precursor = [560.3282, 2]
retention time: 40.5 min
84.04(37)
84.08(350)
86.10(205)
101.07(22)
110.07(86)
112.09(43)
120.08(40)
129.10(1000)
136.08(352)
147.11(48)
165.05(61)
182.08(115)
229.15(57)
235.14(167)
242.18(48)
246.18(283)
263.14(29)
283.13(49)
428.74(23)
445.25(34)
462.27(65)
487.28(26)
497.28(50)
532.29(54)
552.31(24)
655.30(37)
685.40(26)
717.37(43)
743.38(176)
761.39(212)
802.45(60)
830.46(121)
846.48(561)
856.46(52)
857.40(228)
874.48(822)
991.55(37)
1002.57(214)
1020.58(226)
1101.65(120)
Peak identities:
| m/z | ion |
|---|---|
| 874.48 | b7 |
| 846.48 | a7 |
| 136.08 | Y immonium |
| 84.08 | K-NH3 immonium |
| 246.18 | y2 |
| 1002.57 | b8 |
| 761.39 | b6 |
| 86.10 | L/I immonium |
| 743.38 | b6-H2O |
| 229.15 | y2-NH3 |
| 856.46 | b7-H2O |
| 497.28 | b4 |
| 242.18 | int(IK) |
| 112.09 | R-NH3 immonium |
| 991.55 | y8 |
| 487.28 | y8-H2O++ |
| 428.74 | b7-H2O++ |
Candidate sequences: {"KPRDYTIKV": "99%"}
Modified residues: none
Calculated mass: 1118.6448 Da
Bond coverage: 5 of 8
Taxon: Homo sapiens

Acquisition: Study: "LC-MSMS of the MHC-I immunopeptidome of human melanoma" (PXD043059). Biological source: Homo sapiens. Tissue or cell lysis in CHAPS buffer, MHC I immunoprecipitation with W6/32 antibody beads, acid elution, C18 stage-tip peptide isolation; nanoLC-MS/MS on Orbitrap (Q Exactive HF / HF-X), positive mode, data-dependent acquisition. Recorded for this sample: extract: MHC class I immunoprecipitated peptides. These are peptides measured without any protease digest.